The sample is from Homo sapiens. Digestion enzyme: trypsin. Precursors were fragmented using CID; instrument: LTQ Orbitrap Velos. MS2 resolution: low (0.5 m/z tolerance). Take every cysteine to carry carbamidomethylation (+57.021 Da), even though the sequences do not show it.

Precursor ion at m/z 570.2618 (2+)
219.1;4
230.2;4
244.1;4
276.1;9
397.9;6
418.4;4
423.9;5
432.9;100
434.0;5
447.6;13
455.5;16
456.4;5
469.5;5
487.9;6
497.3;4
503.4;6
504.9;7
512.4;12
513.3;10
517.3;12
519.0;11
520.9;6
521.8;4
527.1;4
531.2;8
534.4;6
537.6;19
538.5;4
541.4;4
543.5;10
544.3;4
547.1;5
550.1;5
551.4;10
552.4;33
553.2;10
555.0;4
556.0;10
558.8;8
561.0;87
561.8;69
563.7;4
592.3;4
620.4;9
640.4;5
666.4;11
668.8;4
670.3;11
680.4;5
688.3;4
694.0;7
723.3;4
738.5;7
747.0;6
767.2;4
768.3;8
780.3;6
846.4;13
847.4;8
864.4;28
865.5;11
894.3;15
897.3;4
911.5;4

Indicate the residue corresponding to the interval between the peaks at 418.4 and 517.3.
The residue matching the gap of 98.9 is valine (V), residue mass 99.1.

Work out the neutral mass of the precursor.
The value is 1138.509 Da, the product of (m/z − 1.00728) and 2.

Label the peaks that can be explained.
418.4 [y3] | 517.3 [y4] | 680.4 [y5] | 864.4 [y7] | 432.9 [y7²⁺] | 276.1 [b2] | 846.4 [y7-H2O] | 561.0 [parent-H2O²⁺] | 847.4 [y7-H2O isotope] | 865.5 [y7 isotope]

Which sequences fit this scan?
CDPSYVKDR, 95%